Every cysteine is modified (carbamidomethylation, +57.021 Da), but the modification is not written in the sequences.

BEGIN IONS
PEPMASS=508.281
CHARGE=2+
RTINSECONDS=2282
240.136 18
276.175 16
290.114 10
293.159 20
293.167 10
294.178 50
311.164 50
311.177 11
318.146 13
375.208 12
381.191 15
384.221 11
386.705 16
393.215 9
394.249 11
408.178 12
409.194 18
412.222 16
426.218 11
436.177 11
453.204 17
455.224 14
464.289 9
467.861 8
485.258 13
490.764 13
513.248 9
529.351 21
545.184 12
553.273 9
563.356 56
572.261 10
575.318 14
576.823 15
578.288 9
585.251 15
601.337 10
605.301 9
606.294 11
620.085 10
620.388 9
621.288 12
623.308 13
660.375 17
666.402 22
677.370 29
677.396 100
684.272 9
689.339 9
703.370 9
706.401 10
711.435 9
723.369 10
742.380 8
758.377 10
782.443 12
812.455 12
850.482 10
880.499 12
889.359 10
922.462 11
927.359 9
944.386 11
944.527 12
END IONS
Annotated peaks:
294.178: y2
384.221: GLNV internal
436.177: b5-NH3
453.204: b5
464.289: y4
563.356: y5
605.301: b7-H2O
606.294: b7-NH3
623.308: b7
660.375: y6-NH3
677.396: y6
944.527: y9
Leading candidate: AD(-h2o)GLNVAVFK
Probability: 85%
Modifications: dehydration on D2; Theoretical neutral mass: 1014.5498 Da; Protein match: DUF3576 domain-containing protein (CCNA_03864, A0A0H3CEJ8); Protein's organism: Caulobacter vibrioides; Neutral mass: 1014.547 Da; Order taken from the database: D2-L4, F9-K10

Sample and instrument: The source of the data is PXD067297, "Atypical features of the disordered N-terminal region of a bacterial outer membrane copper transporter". This one is from Caulobacter vibrioides NA1000. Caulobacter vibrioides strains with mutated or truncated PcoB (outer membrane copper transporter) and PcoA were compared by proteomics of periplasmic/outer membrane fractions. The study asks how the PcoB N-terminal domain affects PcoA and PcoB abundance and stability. Recorded for this sample: strain: NA1000; medium: PYE. The digesting enzyme was trypsin. The mass spectrometer used for acquisition was timsTOF Pro.